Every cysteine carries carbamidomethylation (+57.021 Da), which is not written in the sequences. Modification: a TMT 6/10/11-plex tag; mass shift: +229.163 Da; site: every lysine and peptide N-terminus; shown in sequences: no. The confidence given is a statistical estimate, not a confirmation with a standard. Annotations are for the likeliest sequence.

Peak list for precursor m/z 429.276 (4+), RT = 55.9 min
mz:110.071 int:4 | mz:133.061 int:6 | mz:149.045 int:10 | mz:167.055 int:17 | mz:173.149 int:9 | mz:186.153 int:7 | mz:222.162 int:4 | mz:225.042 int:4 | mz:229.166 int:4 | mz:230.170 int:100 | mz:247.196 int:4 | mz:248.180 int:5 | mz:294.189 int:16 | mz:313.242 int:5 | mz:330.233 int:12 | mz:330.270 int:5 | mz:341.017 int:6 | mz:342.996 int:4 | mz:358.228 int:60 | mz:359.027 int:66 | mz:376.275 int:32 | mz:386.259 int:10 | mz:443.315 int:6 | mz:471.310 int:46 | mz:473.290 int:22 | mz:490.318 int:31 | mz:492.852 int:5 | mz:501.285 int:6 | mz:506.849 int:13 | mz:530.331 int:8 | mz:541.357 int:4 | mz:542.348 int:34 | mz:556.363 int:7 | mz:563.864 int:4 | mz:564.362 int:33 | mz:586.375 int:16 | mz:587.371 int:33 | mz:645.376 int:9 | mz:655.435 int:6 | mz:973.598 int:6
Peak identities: y1 +K at 376.28; y2 +N at 490.32; y3 +P at 587.37; y3²⁺ at 294.19; y5²⁺ +KD at 530.33; b1 +Q at 358.23; b2 +L at 471.31; b3 +A at 542.35; b4 +L at 655.44; b5²⁺ +K at 506.85; b6²⁺ +D at 564.36; y2-NH3 at 473.29; a1 at 330.23; a2 at 443.32; internal LKD at 586.38; cleaved tag at 230.17
Best hit: QLALKDPNK (99%)
Mods: only the fixed ones
Bonds covered: 8 of 8
Neutral mass: 1713.075 Da

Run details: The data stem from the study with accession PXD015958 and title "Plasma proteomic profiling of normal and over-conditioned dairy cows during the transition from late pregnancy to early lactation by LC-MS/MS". Source organism: Bos taurus. The study asks how the plasma proteome of dairy cows changes during the transition from late pregnancy to early lactation, and whether it differs between over-conditioned (high body condition score) and normal cows. Plasma from 5 cows per group at days -49, +7 and +21 relative to calving was measured by TMT 10plex quantitative proteomics, with a pooled internal standard in each plex. Conditions of this sample: strain: Holstein; material: blood plasma. For digestion, trypsin was used. The instrument used was Q Exactive Plus.